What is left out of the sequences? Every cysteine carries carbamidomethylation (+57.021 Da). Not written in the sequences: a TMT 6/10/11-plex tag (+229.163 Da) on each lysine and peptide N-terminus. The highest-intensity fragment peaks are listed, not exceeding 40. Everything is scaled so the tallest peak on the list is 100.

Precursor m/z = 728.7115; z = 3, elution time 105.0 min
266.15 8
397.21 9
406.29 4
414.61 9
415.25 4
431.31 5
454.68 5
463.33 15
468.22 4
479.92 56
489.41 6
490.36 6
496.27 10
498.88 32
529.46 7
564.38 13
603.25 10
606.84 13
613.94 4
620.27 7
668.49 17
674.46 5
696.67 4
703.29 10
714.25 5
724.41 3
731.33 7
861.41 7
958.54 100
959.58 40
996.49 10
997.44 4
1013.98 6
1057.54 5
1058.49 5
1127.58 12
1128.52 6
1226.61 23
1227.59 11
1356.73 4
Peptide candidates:
#1 DSGNQPPAMVPHKGQY | 0.99
Modified residues: only the fixed ones | Molecular formula: C90[13C]8H152N24[15N]2O28S | Monoisotopic mass: 2183.1199 Da | Share of listed intensity explained: 85% | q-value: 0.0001 | Protein: Glutathione S-transferase kappa 1 (Gstk1, P24473) | Species: Rattus norvegicus | Observed mass: 2183.113 Da | Peptide ends: one end was not made by the enzyme | Residues the ladder does not order: D1-N4, G14-Q15
Peak labels:
397.21	y8³⁺
414.61	b6²⁺
431.31	y5²⁺
463.33	b7²⁺
479.92	y6²⁺
498.88	b8²⁺
529.46	y7²⁺
564.38	b9²⁺
603.25	b4
606.84	b13³⁺
668.49	b15³⁺
703.29	a5
714.25	b5-NH3
724.41	y4
731.33	b5
861.41	y5
958.54	y6
959.58	y6 iso1
996.49	b8
997.44	b8 iso1
1057.54	y7
1127.58	b9
1128.52	b9 iso1
1226.61	b10
1227.59	b10 iso1
1356.73	y10

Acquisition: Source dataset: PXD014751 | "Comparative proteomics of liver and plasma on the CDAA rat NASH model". organism=Rattus norvegicus. Sample details: strain: Han Wistar (RjHan:WI); time: 12 weeks on diet; diet: CDAA and CSAA animals mixed in one TMT plex. The peptides result from digestion with trypsin. Fragmentation was carried out by CID, with Orbitrap Fusion Lumos as the instrument. Fragment tolerance: 0.5 m/z.